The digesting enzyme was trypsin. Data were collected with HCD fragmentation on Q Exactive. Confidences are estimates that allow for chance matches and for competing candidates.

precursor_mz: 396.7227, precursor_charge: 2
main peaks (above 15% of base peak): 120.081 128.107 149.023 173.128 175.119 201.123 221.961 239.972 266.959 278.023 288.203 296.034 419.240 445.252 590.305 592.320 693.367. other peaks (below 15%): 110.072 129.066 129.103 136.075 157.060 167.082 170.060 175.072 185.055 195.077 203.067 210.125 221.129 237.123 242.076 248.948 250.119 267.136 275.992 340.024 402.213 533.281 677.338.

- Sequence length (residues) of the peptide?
  It has 7 residues.

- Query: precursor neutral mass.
  That works out to 791.431 Da: (m/z − 1.00728) × 2.

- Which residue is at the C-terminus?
  Arginine, symbol R.

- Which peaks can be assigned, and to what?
  120.081 F immonium | 173.128 a2 | 175.119 y1 | 201.123 b2 | 445.252 y4 | 592.320 y5 | 693.367 y6

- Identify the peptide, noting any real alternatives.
  #1 VTFGNVR (confidence 95%)

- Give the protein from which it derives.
  C-1-tetrahydrofolate synthase, cytoplasmic (VDGE_01520, A0A444RVC0), residues 485 to 491; it is shared, with other genes numbering 1.

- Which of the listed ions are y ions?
  y1, y4, y5 and y6.